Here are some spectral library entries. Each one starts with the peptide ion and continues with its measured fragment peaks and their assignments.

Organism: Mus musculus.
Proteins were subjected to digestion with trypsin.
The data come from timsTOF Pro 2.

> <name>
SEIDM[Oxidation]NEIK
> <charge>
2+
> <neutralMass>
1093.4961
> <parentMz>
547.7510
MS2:
217.081 [0.093] (b2); 244.093 [0.066] (int NE); 260.198 [0.096] (y2); 310.102 [0.062]; 357.171 [0.092]
371.229 [0.060] (y3-H2O); 377.110 [0.114] (int DM[Oxidation]N); 383.681 [0.094]; 391.124 [0.101] (int M[Oxidation]NE); 440.207 [0.065]
442.156 [0.209]; 443.154 [0.086]; 468.244 [0.067]; 478.159 [0.076]; 486.254 [0.088] (y4-NH3)
489.128 [0.082]; 503.280 [0.361] (y4); 506.154 [0.316] (int DM[Oxidation]NE); 508.157 [0.069]; 510.212 [0.080]
555.238 [0.140]; 586.318 [0.150] (y5-CH4SO); 591.243 [0.078]; 601.224 [0.074]; 619.238 [0.116]
650.315 [0.257] (y5); 651.295 [0.072]; 683.337 [0.078]; 701.344 [0.763] (y6-CH4SO); 704.365 [0.104]
732.317 [0.077]; 748.315 [0.091] (y6-NH3); 765.341 [1.000] (y6); 775.328 [0.071]; 797.404 [0.085]
814.430 [0.691] (y7-CH4SO); 878.427 [0.789] (y7); 922.468 [0.065]; 944.472 [0.068]; 990.459 [0.061]
Conf.: 99%

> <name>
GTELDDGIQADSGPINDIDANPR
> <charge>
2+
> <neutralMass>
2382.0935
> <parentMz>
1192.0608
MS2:
255.139 [0.247]; 272.166 [0.487]; 356.174 [0.237]; 386.209 [0.258] (y3); 457.249 [0.462] (y4)
538.185 [0.191]; 546.255 [0.204]; 572.275 [1.000] (y5); 583.236 [0.179]; 783.339 [0.217] (b8-H2O)
791.877 [0.268] (y15++); 800.379 [0.449] (y7); 801.364 [0.763] (b8); 816.331 [0.293]; 877.940 [0.178]
898.879 [0.192]; 914.436 [0.461] (y8); 935.955 [0.197]; 949.952 [0.400]; 1001.458 [0.380]
1047.482 [0.206]; 1049.481 [0.204]; 1081.000 [0.178]; 1115.473 [0.280] (b11); 1124.565 [0.595] (y10)
1157.006 [0.210]; 1168.958 [0.178]; 1181.599 [0.541] (y11); 1183.050 [0.635] (precursor-H2O++); 1184.049 [0.987]
1185.508 [0.342] (b12-NH3); 1187.261 [0.248]; 1195.018 [0.255]; 1268.625 [0.576] (y12); 1325.540 [0.332]
1383.659 [0.247] (y13); 1384.668 [0.470]; 1454.693 [0.265] (y14); 1583.709 [0.255] (b16); 1583.765 [0.260]
Conf.: 99%